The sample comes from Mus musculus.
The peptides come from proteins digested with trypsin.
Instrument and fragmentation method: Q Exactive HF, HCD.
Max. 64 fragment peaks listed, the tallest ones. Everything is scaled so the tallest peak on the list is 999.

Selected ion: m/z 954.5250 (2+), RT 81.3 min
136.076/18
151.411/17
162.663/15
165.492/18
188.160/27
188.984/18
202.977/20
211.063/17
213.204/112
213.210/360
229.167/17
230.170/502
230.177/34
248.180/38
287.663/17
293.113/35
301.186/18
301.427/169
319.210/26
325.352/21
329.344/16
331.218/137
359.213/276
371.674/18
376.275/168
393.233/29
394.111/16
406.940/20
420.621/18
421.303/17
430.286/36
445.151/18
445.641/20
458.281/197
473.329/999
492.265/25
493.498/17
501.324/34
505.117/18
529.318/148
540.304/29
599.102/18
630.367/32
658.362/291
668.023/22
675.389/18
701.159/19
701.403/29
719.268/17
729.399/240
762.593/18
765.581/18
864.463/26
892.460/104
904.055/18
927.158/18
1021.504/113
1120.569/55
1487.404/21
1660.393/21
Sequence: [TMT6plex]-EVAEAYEVLSDPK[TMT6plex]
Estimated confidence: near certain, 99%
Precursor error: +3.2 ppm
Cleavages seen: 11 of 12
Protein's organism: Mus musculus
Neutral mass: 1907.035 Da
Order taken from the database: S10-D11
Peaks accounted for: imm Y (136.076), tag ion (230.170), internal YE (293.113), a1 (331.218), b1 (359.213), y1 (376.275), a2 (430.286), b2 (458.281), y2 (473.329), a3 (501.324), b3 (529.318), a4 (630.367), b4 (658.362), y4 (675.389), a5 (701.403), b5 (729.399), a6 (864.463), b6 (892.460), b7 (1021.504), b8 (1120.569)